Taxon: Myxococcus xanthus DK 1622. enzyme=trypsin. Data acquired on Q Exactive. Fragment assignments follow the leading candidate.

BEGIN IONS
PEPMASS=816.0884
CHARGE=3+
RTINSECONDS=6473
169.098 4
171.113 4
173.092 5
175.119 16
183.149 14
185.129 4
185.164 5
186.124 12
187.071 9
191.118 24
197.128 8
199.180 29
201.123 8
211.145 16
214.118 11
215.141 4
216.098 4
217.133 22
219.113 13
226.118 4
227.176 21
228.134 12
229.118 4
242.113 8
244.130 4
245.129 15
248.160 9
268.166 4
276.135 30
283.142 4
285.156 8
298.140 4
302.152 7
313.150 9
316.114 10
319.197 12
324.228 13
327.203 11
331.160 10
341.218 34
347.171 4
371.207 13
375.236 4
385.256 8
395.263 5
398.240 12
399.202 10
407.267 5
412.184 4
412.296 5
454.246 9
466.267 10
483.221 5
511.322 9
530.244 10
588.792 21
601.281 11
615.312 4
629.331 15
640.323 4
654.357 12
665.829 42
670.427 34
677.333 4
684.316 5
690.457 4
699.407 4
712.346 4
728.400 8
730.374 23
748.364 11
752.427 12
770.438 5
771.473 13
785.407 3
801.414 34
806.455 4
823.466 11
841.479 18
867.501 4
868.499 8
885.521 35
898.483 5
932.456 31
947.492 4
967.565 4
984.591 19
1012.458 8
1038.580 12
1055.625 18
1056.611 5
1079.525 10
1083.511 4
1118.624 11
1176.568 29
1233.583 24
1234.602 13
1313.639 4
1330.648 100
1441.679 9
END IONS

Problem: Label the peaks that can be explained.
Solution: {"y2": 248.160, "y3": 319.197, "y4": 466.267, "y5": 629.331, "y6": 730.374, "y7": 801.414, "y8": 932.456, "y9": 1079.525, "y10": 1176.568, "y10(2+)": 588.792, "y12": 1330.648, "y12(2+)": 665.829, "b2": 227.176, "b3": 341.218, "b5": 511.322, "b7": 699.407, "b8": 770.438, "b9": 841.479, "y13-NH3": 1441.679, "b8-H2O": 752.427, "b9-H2O": 823.466, "a2": 199.180, "internal VA": 171.113, "internal TA": 173.092, "internal NV-CO": 186.124, "internal AF-CO": 191.118, "internal NV": 214.118, "internal PF-CO": 217.133, "internal AF": 219.113, "internal QP": 226.118, "internal LN": 228.134, "internal TAA": 244.130, "internal PF": 245.129, "internal FQ": 276.135, "internal QPG": 283.142, "internal NVA": 285.156, "internal GPF": 302.152, "internal LNV": 327.203, "internal ASTA": 331.160, "internal AFQ": 347.171, "internal LNVA": 398.240, "internal PGPF": 399.202, "internal TYF": 412.184, "internal ATYF": 483.221, "internal PGPFM": 530.244, "internal PGPFMA": 601.281}

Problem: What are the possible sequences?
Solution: {"ILNVASTAAFQPGPFMATYFATK": 0.99}

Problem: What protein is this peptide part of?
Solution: Oxidoreductase, short chain dehydrogenase/reductase family (MXAN_0923, Q1DDT9), residues 135 to 157.